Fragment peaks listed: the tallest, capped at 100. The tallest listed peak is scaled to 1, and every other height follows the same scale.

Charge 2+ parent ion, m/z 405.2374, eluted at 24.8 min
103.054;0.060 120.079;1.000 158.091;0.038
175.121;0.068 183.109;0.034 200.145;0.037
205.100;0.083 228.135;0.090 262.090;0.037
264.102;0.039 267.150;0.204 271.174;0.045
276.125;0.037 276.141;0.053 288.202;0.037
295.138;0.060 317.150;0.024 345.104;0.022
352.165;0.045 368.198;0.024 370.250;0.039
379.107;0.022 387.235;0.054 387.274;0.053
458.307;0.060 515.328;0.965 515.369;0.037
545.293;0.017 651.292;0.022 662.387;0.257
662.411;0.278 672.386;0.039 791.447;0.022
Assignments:
175.121 → y1
288.202 → y2
387.274 → y3
458.307 → y4
515.328 → y5
662.387 → y6
352.165 → b3
158.091 → y1-NH3
271.174 → y2-NH3
370.250 → y3-NH3
267.150 → a2
228.135 → internal GAV
120.079 → imm F
Candidate peptides:
1) FFGAVLR 99%
Mods: none
Theoretical neutral mass: 808.4596 Da
Error: +0.8 ppm
Cleavages seen: 6 of 6
Protein: Prolyl 3-hydroxylase 1 (P3h1, Q3V1T4)
Species: Mus musculus
Order not shown by the fragments: none

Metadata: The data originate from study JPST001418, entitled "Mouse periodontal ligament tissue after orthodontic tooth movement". Origin (species): Mus musculus. Sample conditions: strain: C57BL/6J; material: periodontal ligament, distal side (tension); treatment: orthodontic tooth movement (Ni-Ti coil spring, 25 gf); time: 14 days. Enzyme used for proteolysis: trypsin. Instrument for these spectra: TripleTOF 5600.